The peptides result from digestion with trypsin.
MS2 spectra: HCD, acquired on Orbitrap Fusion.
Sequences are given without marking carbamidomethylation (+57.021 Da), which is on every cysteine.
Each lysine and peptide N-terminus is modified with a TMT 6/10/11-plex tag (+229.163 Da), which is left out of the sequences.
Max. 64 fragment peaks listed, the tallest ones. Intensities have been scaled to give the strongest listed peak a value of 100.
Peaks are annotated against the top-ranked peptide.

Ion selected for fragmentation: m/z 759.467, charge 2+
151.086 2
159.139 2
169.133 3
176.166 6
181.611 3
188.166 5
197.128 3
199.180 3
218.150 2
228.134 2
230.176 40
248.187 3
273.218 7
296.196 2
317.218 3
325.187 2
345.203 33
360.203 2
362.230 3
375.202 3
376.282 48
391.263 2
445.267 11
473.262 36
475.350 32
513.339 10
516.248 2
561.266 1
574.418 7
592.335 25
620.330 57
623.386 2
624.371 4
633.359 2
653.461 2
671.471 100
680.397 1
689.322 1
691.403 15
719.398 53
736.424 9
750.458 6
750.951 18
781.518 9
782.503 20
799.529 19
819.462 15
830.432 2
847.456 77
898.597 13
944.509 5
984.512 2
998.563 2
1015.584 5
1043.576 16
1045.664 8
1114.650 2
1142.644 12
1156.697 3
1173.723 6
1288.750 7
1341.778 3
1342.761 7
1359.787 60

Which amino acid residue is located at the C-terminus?
Residue: lysine (K).

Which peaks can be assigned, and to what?
y1	376.282
y2	475.350
y3	574.418
y4	671.471
y5	799.529
y6	898.597
y7	1045.664
y8	1173.723
b1	345.203
b2	473.262
b3	620.330
b4	719.398
b5	847.456
b6	944.509
b7	1043.576
b8	1142.644
y4-H2O	653.461
y5-NH3	782.503
y8-NH3	1156.697
b5-NH3	830.432
a2	445.267
a3	592.335
a4	691.403
a5	819.462
a7	1015.584
a8	1114.650
precursor-H2O 2+	750.458
precursor-NH3 2+	750.951
internal PV-CO	169.133
internal PV	197.128
internal VQ	228.134
internal PVV	296.196
internal VQP	325.187
internal QFV	375.202

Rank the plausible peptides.
DQFVQPVVK 0.99

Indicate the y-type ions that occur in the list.
y1, y2, y3, y4, y5, y6, y7 and y8.

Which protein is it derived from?
Osmotically-inducible putative lipoprotein OsmE (osmE, P0ADB2), residues 29 to 37.